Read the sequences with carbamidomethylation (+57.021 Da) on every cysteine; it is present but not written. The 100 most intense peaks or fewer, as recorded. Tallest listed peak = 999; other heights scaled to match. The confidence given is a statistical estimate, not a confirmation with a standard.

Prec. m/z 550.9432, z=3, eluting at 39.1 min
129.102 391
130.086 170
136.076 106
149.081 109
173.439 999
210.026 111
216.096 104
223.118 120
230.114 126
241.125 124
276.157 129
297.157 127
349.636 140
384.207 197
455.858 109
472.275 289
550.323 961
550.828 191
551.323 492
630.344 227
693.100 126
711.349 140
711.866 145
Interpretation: TQDKFTYHSAPVEK - 90%
Mods: none
Chemical formula: C74H111N19O24
Precursor error: +1.7 ppm
Explained intensity: 32%
Bond coverage: 5 of 13
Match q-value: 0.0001
Species: Mus musculus
Observed mass: 1649.808 Da
Peak annotations:
y1-H2O 129.102
y1-NH3 130.086
immonium Y 136.076
b2 230.114
y2 276.157
y7 2+ 384.207
y4 472.275
y6 630.344
y12 2+ 711.349

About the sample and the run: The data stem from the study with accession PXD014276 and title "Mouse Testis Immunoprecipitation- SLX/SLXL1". The sample originates from Mus musculus. Immunoprecipitation of SLX/SLXL1 from mouse testis lysate followed by mass spectrometry. Testes from wild type, Slx knockout, Slxl1 knockout and double knockout males were compared to identify interacting proteins. The sample: material: testis lysate; treatment: SLX/SLXL1 antibody immunoprecipitation. The protein sample was treated with trypsin for digestion. The experiment used HCD for fragmentation.